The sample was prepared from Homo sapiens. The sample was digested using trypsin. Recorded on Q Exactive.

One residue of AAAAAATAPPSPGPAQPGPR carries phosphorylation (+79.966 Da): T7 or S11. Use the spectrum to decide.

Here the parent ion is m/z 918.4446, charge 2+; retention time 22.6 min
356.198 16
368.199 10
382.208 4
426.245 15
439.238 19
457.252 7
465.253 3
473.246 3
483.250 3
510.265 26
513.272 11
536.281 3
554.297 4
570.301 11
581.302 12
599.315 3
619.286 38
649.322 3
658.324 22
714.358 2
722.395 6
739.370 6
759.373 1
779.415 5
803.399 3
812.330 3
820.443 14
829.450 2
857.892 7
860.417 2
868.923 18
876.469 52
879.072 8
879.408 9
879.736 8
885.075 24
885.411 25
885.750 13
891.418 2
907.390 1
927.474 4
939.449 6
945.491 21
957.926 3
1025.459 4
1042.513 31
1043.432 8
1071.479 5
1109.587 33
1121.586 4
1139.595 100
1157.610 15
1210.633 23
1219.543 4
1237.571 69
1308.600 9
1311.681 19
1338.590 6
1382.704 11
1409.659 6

Compatible with y12^2+ at 619.286, y12 at 1237.571 and y13 at 1308.600: S11. Not compatible: T7. Site assignment: S11 (AAAAAATAPPS[+79.9663]PGPAQPGPR).

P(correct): 99%
Assigned peaks: {"356.198": "b5", "426.245": "y4", "473.246": "y10-H3PO4^2+", "510.265": "b7-H2O", "554.297": "y5", "570.301": "y12-H3PO4^2+", "581.302": "b8-H2O", "599.315": "b8", "619.286": "y12^2+", "722.395": "y7", "779.415": "y8", "876.469": "y9", "945.491": "y10-H3PO4", "1025.459": "y10-H2O", "1139.595": "y12-H3PO4", "1210.633": "y13-H3PO4", "1219.543": "y12-H2O", "1237.571": "y12", "1308.600": "y13", "1311.681": "y14-H3PO4", "1382.704": "y15-H3PO4", "1409.659": "y14"}